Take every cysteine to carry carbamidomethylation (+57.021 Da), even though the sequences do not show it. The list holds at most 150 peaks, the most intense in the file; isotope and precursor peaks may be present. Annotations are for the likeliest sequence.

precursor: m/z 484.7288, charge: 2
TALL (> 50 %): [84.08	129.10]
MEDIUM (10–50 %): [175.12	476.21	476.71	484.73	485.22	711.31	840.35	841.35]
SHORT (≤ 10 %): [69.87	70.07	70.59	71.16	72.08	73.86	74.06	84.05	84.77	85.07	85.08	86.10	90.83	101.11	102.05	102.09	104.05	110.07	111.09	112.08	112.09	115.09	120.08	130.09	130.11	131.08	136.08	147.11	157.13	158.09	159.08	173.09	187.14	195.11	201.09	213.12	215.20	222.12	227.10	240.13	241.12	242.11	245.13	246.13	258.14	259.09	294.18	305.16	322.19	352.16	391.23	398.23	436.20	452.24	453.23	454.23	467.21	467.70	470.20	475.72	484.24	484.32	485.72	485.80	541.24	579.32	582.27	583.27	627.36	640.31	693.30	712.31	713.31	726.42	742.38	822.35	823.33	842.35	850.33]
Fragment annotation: 84.08 [immonium K-NH3], 484.73 [p++], 840.35 [y6], 711.31 [y5], 476.21 [p-NH3++], 175.12 [y1], 841.35 [y6 M+1], 712.31 [y5 M+1], 582.27 [y4], 240.13 [b2-H2O], 453.23 [y3], 101.11 [a1], 120.08 [immonium F], 241.12 [b2-NH3], 822.35 [y6-H2O], 85.08 [immonium K-NH3 M+1], 305.16 [y2-NH3], 258.14 [b2], 102.05 [immonium E], 322.19 [y2], 158.09 [y1-NH3], 84.05 [immonium E-H2O], 583.27 [y4 M+1], 842.35 [y6 M+2], 454.23 [y3 M+1], 713.31 [y5 M+2], 475.72 [p-H2O++], 436.20 [y3-NH3], 112.09 [immonium R-NH3], 693.30 [y5-H2O], 823.33 [y6-NH3], 104.05 [immonium M]
Assignment: KEEEMFR - confident
Monoisotopic mass: 967.4433 Da
Precursor error: -0.3 ppm
Share of listed intensity explained: 60%
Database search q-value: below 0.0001
Measured neutral mass: 967.443 Da

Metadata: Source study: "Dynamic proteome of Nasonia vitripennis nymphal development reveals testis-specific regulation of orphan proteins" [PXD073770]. The sample was obtained from Nasonia vitripennis. The protein sample was treated with trypsin for digestion. Acquisition instrument: Q Exactive HF.